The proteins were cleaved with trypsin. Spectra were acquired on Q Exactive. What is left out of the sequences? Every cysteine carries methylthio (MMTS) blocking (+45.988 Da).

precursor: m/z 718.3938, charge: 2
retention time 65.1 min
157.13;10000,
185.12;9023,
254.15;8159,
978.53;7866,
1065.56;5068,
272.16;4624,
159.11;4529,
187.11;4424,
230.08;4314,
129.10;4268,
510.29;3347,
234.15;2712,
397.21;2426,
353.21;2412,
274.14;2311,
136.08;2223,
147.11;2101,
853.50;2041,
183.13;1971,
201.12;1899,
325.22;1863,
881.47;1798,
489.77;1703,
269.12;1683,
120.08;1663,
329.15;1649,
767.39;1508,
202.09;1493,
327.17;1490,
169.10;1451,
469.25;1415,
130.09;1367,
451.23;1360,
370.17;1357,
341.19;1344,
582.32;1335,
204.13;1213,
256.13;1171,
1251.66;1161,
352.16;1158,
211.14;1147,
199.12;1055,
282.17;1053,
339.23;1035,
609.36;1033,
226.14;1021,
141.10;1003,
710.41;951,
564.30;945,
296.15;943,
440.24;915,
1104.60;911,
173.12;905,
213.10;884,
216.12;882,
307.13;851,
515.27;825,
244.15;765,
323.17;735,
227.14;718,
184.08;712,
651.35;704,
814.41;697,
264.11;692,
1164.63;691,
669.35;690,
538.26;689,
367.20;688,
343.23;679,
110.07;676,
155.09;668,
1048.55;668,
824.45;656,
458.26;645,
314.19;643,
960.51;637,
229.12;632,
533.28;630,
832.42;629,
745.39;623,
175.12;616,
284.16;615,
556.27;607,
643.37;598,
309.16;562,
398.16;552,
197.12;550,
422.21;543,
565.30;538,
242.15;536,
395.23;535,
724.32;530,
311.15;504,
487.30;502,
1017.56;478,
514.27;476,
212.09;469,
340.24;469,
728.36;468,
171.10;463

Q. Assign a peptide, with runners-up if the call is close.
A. ALSVSPGNTVLYSK (0.99)

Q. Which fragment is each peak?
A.
mz,ion
129.10,y1-H2O
130.09,y1-NH3
136.08,Y immonium
147.11,y1
234.15,y2
254.15,b3-H2O
256.13,int(SVS-H2O)
269.12,int(PGN)
272.16,b3
274.14,int(SVS)
370.17,int(PGNT)
397.21,y3
458.26,b5
489.77,y9++
510.29,y4
533.28,y10++
582.32,int(PGNTVL)
609.36,y5
710.41,y6
824.45,y7
881.47,y8
960.51,y9-H2O
978.53,y9
1065.56,y10
1164.63,y11
1251.66,y12

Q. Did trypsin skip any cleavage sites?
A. It has none.

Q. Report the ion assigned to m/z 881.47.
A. The ion y8 gives the peak at m/z 881.47; it corresponds to the last 8 residues (GNTVLYSK), charge 1+.

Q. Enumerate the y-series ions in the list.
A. y1, y2, y3, y4, y5, y6, y7, y8, y9, y10, y11 and y12.